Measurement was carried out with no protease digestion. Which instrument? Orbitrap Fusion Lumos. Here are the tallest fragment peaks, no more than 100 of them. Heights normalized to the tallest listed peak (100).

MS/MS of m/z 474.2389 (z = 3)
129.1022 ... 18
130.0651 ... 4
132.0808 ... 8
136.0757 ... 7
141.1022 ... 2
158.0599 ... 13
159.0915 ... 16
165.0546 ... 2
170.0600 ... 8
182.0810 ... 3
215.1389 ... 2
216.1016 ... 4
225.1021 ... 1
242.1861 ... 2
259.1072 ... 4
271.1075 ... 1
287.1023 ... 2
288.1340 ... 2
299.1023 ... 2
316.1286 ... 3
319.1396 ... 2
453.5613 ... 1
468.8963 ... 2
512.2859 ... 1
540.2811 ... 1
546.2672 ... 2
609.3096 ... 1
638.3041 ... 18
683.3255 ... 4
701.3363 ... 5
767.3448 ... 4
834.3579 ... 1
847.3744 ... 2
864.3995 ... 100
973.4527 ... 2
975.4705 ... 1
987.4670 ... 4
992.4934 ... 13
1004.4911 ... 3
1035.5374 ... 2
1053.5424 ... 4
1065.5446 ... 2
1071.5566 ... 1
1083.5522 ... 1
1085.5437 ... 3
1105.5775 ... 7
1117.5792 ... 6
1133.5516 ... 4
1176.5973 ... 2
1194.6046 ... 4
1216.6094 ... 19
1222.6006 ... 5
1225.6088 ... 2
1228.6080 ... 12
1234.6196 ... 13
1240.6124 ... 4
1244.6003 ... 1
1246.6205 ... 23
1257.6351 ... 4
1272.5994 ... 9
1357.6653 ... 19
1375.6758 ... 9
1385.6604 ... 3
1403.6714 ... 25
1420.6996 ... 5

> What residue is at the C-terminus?
Tyrosine (Y)

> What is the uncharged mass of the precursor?
1419.695 Da; that is (m/z − 1.00728) times 3.

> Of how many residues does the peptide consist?
Its length is 10 residues.

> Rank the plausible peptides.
{"WELKPEYRHY": "near certain, 99%"}

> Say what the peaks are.
imm. Y: 136.0757
imm. W: 159.0915
y1: 182.0810
internal-LK: 242.1861
a2: 288.1340
b2: 316.1286
y2: 319.1396
b4-17: 540.2811
internal-PEYR: 546.2672
y4: 638.3041
internal-PEYRH: 683.3255
y5: 767.3448
y6-17: 847.3744
y6: 864.3995
y7-17: 975.4705
y7: 992.4934
b8-17: 1085.5437
y8: 1105.5775
y9-18: 1216.6094
b9-17: 1222.6006
y9: 1234.6196
p: 1420.6996

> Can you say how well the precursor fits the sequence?
The error is +0.9 ppm, given a calculated m/z of 474.2385.